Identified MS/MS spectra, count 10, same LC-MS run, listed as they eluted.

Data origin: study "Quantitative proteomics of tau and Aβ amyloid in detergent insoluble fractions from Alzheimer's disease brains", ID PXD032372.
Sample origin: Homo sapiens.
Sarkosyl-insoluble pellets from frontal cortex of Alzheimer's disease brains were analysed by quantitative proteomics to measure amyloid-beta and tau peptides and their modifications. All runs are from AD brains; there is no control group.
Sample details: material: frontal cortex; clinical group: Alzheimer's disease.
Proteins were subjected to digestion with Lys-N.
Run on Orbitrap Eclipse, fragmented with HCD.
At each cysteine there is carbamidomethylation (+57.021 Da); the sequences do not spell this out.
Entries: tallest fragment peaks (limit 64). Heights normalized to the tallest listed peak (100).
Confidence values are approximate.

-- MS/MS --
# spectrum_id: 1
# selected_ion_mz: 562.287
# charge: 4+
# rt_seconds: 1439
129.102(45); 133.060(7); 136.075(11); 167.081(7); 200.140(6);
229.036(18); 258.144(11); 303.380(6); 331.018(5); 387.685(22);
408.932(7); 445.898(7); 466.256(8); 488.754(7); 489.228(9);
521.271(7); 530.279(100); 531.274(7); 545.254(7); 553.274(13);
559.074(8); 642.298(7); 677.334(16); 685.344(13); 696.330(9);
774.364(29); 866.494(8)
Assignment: KADSSPVKAGVETTTPSKQSNN
Assignment confidence: highly likely
Assigned peaks: 133.060 -> y1 | 677.334 -> y6 | 774.364 -> y7 | 387.685 -> y7++ | 521.271 -> y15+++ | 200.140 -> b2 | 489.228 -> b5 | 685.344 -> b7

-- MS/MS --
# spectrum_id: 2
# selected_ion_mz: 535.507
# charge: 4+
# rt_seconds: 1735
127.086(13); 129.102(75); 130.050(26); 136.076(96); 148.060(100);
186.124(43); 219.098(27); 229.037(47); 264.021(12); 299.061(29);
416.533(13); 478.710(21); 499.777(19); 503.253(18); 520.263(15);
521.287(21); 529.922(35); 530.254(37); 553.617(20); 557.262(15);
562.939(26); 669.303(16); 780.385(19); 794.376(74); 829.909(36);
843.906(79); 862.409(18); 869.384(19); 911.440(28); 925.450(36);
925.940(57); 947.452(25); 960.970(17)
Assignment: KIGGSERCPRCSQAVYAAE
Assignment confidence: highly likely
Assigned peaks: 148.060 -> y1 | 219.098 -> y2 | 794.376 -> b14++ | 529.922 -> b14+++ | 843.906 -> b15++ | 562.939 -> b15+++ | 925.450 -> b16++ | 960.970 -> b17++ | 130.050 -> y1-H2O | 136.076 -> imm Y | 530.254 -> b14+++ isotope

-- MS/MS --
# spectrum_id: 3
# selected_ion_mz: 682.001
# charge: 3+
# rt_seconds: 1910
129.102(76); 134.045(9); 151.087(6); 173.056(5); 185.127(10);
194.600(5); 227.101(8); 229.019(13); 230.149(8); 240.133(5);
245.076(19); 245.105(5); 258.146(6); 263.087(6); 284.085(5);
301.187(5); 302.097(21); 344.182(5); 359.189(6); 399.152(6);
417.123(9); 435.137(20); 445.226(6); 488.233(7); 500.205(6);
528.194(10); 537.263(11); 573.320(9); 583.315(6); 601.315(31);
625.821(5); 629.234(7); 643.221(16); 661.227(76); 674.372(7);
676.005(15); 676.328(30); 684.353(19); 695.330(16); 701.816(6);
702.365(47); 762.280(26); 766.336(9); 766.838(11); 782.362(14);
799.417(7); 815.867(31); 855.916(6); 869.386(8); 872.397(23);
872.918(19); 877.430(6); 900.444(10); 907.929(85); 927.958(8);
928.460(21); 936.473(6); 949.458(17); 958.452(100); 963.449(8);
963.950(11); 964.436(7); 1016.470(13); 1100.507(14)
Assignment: KTALVERDDFSSGTSSRST
Assignment confidence: almost certain
Assigned peaks: 537.263 -> y5 | 695.330 -> y7 | 782.362 -> y8 | 869.386 -> y9 | 1016.470 -> y10 | 701.816 -> y13++ | 766.336 -> y14++ | 815.867 -> y15++ | 907.929 -> y17++ | 958.452 -> y18++ | 230.149 -> b2 | 301.187 -> b3 | 949.458 -> y18-H2O++ | 676.005 -> p-H2O+++ | 676.328 -> p-NH3+++ | 766.838 -> y14++ isotope
Probably mixed in: KETEITPEDGED/2 at m/z 681.80, with 134.045 -> y1 | 258.146 -> b2 | 263.087 -> y2 | 359.189 -> b3 | 435.137 -> y4 | 488.233 -> b4 | 601.315 -> b5 | 661.227 -> y6 | 702.365 -> b6 | 762.280 -> y7 | 799.417 -> b7 | 928.460 -> b8 | 1100.507 -> b10

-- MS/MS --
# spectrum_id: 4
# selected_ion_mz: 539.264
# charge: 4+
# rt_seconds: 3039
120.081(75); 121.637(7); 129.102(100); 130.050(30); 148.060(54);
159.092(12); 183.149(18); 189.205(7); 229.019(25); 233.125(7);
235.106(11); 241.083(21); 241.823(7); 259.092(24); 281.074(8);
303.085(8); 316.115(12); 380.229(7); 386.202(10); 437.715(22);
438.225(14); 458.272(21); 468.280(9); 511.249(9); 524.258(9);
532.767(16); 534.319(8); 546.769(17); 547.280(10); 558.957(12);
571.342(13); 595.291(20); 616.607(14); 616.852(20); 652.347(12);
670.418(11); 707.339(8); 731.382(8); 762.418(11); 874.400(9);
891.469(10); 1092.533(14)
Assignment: KQEGKSTDFAPIKEDFGQE
Assignment confidence: highly likely
Assigned peaks: 148.060 -> y1 | 386.202 -> b3 | 437.715 -> b8++ | 511.249 -> b9++ | 1092.533 -> b10 | 546.769 -> b10++ | 595.291 -> b11++ | 130.050 -> y1-H2O | 259.092 -> y2-NH3 | 316.115 -> y3-NH3 | 120.081 -> b2-H2O++ | 468.280 -> internal-PIKE

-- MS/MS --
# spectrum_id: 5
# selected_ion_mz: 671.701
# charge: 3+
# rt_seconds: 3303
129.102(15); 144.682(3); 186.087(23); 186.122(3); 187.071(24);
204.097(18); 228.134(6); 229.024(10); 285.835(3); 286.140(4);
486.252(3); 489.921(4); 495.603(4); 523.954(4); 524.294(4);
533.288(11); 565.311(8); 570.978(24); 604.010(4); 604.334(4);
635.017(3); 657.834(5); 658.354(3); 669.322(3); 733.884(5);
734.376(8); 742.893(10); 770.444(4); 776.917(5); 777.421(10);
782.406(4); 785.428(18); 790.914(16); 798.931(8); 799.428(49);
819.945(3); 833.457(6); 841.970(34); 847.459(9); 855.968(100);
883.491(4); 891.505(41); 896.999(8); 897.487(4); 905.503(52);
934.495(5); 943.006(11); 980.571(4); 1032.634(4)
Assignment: KGAPERILDRCSTILVQG
Assignment confidence: highly likely
Assigned peaks: 204.097 -> y2 | 943.006 -> y17++ | 186.122 -> b2 | 980.571 -> b9 | 742.893 -> b13++ | 799.428 -> b14++ | 855.968 -> b15++ | 905.503 -> b16++ | 186.087 -> y2-H2O | 187.071 -> y2-NH3 | 286.140 -> y3-NH3 | 934.495 -> y17-NH3++ | 733.884 -> b13-H2O++ | 734.376 -> b13-NH3++ | 790.914 -> b14-NH3++ | 847.459 -> b15-NH3++ | 896.999 -> b16-NH3++ | 228.134 -> internal-VQ

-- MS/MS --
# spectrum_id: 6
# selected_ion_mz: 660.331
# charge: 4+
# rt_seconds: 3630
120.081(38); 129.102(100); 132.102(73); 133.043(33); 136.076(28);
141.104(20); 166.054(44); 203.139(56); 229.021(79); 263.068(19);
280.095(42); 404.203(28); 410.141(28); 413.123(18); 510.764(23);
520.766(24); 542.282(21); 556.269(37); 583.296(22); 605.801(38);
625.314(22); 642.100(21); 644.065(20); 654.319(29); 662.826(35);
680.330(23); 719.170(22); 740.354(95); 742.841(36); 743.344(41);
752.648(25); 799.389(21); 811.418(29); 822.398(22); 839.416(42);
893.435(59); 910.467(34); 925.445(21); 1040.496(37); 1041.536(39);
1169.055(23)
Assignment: KAVSHSLNNCVNCLPGQKDVDVAL
Assignment confidence: highly likely
Assigned peaks: 132.102 -> y1 | 203.139 -> y2 | 556.269 -> b10++ | 605.801 -> b11++ | 404.203 -> b11+++ | 662.826 -> b12++ | 742.841 -> b13++ | 799.389 -> b14++ | 1169.055 -> b21++ | 141.104 -> b3-H2O++ | 133.043 -> imm C(cam) | 743.344 -> b13++ isotope

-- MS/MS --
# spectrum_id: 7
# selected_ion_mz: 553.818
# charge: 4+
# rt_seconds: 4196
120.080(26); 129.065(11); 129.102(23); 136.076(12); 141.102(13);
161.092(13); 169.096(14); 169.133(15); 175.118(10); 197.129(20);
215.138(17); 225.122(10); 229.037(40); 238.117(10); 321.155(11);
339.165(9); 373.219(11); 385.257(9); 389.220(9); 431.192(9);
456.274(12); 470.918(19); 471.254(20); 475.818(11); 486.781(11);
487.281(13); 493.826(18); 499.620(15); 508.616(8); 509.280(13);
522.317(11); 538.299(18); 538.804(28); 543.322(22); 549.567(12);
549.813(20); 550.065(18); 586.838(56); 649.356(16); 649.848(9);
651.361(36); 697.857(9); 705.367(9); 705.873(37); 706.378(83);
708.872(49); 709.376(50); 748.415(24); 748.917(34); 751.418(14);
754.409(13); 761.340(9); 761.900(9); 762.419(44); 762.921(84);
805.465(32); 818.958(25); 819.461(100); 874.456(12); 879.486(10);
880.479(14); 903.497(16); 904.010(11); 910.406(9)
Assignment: KLRRELDESLQVAERLTR
Assignment confidence: highly likely
Assigned peaks: 175.118 -> y1 | 373.219 -> y6++ | 486.781 -> y8++ | 543.322 -> y9++ | 586.838 -> y10++ | 651.361 -> y11++ | 708.872 -> y12++ | 456.274 -> b7++ | 903.497 -> b15-H2O++ | 487.281 -> y8++ isotope | 709.376 -> y12++ isotope
Probably mixed in: KM(ox)IPCDFLIPVQTQHPIR/4 at m/z 553.05, with 385.257 -> y3 | 389.220 -> b3 | 522.317 -> y4 | 751.418 -> y6

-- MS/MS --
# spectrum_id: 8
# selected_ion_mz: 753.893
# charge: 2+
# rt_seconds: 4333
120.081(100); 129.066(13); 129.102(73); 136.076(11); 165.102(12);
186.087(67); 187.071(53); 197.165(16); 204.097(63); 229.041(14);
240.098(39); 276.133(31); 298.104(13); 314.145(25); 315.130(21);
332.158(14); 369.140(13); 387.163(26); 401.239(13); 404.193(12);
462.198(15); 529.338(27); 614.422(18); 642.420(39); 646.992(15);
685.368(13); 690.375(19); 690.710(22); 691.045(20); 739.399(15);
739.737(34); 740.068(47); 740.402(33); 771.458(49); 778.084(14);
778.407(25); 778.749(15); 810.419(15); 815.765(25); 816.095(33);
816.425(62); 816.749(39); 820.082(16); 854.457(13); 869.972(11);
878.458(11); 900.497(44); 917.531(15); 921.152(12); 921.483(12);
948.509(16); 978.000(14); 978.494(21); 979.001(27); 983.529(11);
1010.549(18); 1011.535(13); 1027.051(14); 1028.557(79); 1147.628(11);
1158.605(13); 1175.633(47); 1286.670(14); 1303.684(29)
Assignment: KISSLLEEQFQQG
Assignment confidence: almost certain
Assigned peaks: 204.097 -> y2 | 332.158 -> y3 | 529.338 -> b5 | 642.420 -> b6 | 771.458 -> b7 | 900.497 -> b8 | 1028.557 -> b9 | 1175.633 -> b10 | 1303.684 -> b11 | 186.087 -> y2-H2O | 187.071 -> y2-NH3 | 314.145 -> y3-H2O | 315.130 -> y3-NH3 | 462.198 -> y4-NH3 | 1010.549 -> b9-H2O | 1011.535 -> b9-NH3 | 1158.605 -> b10-NH3 | 1286.670 -> b11-NH3 | 614.422 -> a6 | 1147.628 -> a10 | 401.239 -> internal-ISSL | 404.193 -> internal-QFQ | 120.081 -> imm F

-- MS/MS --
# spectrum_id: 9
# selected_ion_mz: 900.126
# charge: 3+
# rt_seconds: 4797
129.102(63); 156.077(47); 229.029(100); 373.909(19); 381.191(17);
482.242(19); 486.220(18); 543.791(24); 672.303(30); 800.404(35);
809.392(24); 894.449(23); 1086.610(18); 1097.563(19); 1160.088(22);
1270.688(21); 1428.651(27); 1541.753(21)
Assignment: KQTLQSATVEAIEADEAIKGFSPQH
Assignment confidence: highly likely
Assigned peaks: 156.077 -> y1 | 381.191 -> y3 | 672.303 -> y6 | 800.404 -> y7 | 1428.651 -> y13 | 1541.753 -> y14 | 543.791 -> b10++ | 1270.688 -> b12 | 894.449 -> p-NH3+++

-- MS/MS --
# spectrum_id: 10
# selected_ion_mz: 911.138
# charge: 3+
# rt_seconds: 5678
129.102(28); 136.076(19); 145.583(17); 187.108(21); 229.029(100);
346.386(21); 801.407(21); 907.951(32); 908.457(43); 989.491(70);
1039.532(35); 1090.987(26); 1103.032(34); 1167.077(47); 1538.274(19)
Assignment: KETFASTASQLHSNVVNYVQQIVAP
Assignment confidence: highly likely
Assigned peaks: 187.108 -> y2 | 801.407 -> b15++ | 907.951 -> b17++ | 989.491 -> b18++ | 1103.032 -> b20++ | 1167.077 -> b21++ | 136.076 -> imm Y | 908.457 -> b17++ isotope